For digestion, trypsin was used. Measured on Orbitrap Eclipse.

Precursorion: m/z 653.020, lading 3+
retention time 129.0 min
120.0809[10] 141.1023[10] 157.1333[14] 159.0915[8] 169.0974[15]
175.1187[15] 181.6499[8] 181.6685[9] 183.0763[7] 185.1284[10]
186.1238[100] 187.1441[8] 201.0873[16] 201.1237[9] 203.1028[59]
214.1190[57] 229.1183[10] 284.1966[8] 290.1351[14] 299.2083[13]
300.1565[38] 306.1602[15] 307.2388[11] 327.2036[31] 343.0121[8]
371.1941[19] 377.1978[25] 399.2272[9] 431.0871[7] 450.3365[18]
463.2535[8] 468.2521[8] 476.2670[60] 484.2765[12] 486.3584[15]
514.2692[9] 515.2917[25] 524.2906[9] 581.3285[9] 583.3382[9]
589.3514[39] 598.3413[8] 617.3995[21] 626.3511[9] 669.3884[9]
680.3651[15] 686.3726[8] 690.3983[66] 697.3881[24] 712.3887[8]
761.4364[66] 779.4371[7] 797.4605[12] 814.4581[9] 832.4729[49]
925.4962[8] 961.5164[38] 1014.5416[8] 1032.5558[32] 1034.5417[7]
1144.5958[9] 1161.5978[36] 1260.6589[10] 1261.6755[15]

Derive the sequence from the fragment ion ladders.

A neutral mass of 1956.038 Da follows from the precursor at m/z 653.020 with charge 3+.

y ladder, starting at 19.018 for water plus a proton, read from the C-terminus:
y1 175.1187: +156.1009 = R
y2 306.1602: +131.0415 = M
y3 377.1978: +71.0376 = A
y4 476.2670: +99.0692 = V
y5 589.3514: +113.0844 = L/I
y6 690.3983: +101.0469 = T
y7 761.4364: +71.0381 = A
y8 832.4729: +71.0365 = A
y9 961.5164: +129.0435 = E
y10 1032.5558: +71.0394 = A
y11 1161.5978: +129.0420 = E
y12 1260.6589: +99.0611 = V
Taking the last y ion from MH+ leaves 696.39 = residues not identified by this step

Take a proton (1.007) as the start and read the b series from the N-terminus:
b2 214.1190: +213.1117 = a gap that could be G + R, or N + V
b3 327.2036: +113.0846 = L/I
b? 626.3511: +299.1475 = a gap that could be L/I + W
b? 697.3881: +71.0370 = A
b? 925.4962: +228.1081 = a gap that could be D + L/I, or E + V, or M + P

Putting the steps together: {213.1117}L{299.1475}AVEAEAATLVAMR. This is not a full sequence. Any L could be I.

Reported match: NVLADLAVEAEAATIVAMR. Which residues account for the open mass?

NV accounts for the 213.1117 gap (calc. 213.111).
ADL accounts for the 299.1475 gap (calc. 299.148).
Whole peptide: calculated 1956.035 Da, measured 1956.038.

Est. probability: 99%
Peak identities: 175.1187 [y1] | 306.1602 [y2] | 377.1978 [y3] | 476.2670 [y4] | 589.3514 [y5] | 690.3983 [y6] | 761.4364 [y7] | 832.4729 [y8] | 961.5164 [y9] | 1032.5558 [y10] | 1161.5978 [y11] | 1260.6589 [y12] | 214.1190 [b2] | 327.2036 [b3] | 626.3511 [b6] | 697.3881 [b7] | 925.4962 [b9] | 814.4581 [y8-H2O] | 1014.5416 [y10-H2O] | 680.3651 [b7-NH3] | 779.4371 [b8-NH3] | 186.1238 [a2] | 299.2083 [a3] | 157.1333 [int(LA-CO)] | 183.0763 [int(EA-H2O)] | 185.1284 [int(LA)] | 201.0873 [int(EA)] | 201.1237 [int(DL-CO)] | 229.1183 [int(DL)] | 284.1966 [int(VLA)] | 300.1565 [int(LAD)] | 371.1941 [int(ADLA)] | 399.2272 [int(VLAD)]